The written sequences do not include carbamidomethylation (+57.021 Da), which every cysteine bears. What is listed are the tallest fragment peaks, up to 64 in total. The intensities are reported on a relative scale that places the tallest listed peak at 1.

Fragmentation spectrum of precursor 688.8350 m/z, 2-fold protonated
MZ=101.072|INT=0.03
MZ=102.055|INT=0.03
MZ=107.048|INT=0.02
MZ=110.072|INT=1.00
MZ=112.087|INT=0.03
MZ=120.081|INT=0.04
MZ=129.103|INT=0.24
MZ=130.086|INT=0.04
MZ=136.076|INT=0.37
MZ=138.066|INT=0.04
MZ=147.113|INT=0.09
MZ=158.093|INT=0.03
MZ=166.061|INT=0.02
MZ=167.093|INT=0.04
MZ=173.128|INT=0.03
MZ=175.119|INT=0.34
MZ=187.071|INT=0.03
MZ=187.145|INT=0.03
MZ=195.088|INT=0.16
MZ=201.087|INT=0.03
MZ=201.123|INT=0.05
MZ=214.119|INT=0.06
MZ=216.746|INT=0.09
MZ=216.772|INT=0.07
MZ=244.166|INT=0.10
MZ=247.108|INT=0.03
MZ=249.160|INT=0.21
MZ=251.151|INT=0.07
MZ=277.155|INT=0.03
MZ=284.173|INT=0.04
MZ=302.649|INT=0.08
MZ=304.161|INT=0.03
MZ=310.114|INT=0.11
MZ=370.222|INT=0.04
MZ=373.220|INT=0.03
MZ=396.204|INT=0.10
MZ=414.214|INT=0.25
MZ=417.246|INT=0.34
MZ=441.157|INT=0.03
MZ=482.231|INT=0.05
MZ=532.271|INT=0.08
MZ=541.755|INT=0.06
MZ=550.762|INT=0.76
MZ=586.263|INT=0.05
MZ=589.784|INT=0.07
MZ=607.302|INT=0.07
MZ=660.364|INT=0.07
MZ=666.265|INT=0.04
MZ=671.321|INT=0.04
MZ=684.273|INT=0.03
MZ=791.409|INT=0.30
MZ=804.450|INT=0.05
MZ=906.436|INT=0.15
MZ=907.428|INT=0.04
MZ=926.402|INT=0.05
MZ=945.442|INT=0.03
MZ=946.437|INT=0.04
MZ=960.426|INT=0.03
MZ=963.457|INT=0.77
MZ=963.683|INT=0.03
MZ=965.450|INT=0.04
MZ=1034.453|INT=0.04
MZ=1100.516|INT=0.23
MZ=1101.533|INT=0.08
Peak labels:
175.119 → y(1) +R
304.161 → y(2) +E
417.246 → y(3) +L
532.271 → y(4) +D
660.364 → y(5) +K
791.409 → y(6) +M
396.204 → y(6)^2
906.436 → y(7) +D
963.457 → y(8) +G
482.231 → y(8)^2
1100.516 → y(9) +H
550.762 → y(9)^2
607.302 → y(10)^2 +L
277.155 → b(2) +YL
414.214 → b(3) +H
586.263 → b(5) +GD
960.426 → b(8) +MKD
158.093 → y(1)-NH3
945.442 → y(8)-H2O
946.437 → y(8)-NH3
541.755 → y(9)-H2O^2
249.160 → a(2)
167.093 → internal HG-CO
195.088 → internal HG
251.151 → internal LH
310.114 → internal HGD
441.157 → internal HGDM
102.055 → immonium E
110.072 → immonium H
112.087 → immonium R-NH3
136.076 → immonium Y
First choice: YLHGDMKDLER (prob. 99%)
PTMs: none; Chemical formula: C59H93N17O19S; Monoisotopic mass: 1375.6554 Da; Precursor error: +0.0 ppm; Matched intensity: 77%; Bonds covered: 10 of 10; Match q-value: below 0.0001; Source protein: 2 amino 3 ketobutyrate coenzyme A ligase (EmuJ_000107200, A0A087VY86); Species: Echinococcus multilocularis; Observed mass: 1375.655 Da; Order not shown by the fragments: none

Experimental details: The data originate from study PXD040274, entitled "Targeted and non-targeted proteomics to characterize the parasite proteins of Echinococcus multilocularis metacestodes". Sampled organism(s): Echinococcus multilocularis. The proteins underwent trypsin digestion. Fragmentation method: HCD.